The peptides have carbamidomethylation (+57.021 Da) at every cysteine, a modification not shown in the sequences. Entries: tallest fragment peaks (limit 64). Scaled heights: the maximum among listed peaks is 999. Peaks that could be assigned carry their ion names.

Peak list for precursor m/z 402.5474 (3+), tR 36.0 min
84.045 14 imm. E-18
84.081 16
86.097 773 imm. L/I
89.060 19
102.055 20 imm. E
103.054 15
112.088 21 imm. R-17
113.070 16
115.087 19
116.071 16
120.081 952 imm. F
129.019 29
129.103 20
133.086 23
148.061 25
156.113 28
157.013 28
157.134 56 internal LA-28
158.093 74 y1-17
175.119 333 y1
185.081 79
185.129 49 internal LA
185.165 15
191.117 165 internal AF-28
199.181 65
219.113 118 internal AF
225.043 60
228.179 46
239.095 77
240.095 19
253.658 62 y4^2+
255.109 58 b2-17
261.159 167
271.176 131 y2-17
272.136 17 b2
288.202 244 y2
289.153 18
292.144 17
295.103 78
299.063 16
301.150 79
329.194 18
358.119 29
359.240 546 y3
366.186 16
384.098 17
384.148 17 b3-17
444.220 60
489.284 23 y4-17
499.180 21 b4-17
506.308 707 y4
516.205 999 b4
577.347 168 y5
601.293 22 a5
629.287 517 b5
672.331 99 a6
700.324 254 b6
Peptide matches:
1) DREDLAFALR [99%]
Elemental formula: C52H84N16O17; Monoisotopic mass: 1204.6200 Da; Precursor mass error: +0.3 ppm; Intensity explained: 85%; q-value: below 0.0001; From protein: Pyruvate kinase (CCNA_02130, A0A0H3C915); Residues: 175-184; Observed mass: 1204.620 Da

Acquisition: Species sampled: Caulobacter vibrioides. Sample conditions: strain: NA1000 derivative; material: cells; extract: anti-FLAG co-immunoprecipitation after formaldehyde crosslinking. Proteolysis was carried out with trypsin. How were the spectra acquired? On Q Exactive Plus, using HCD.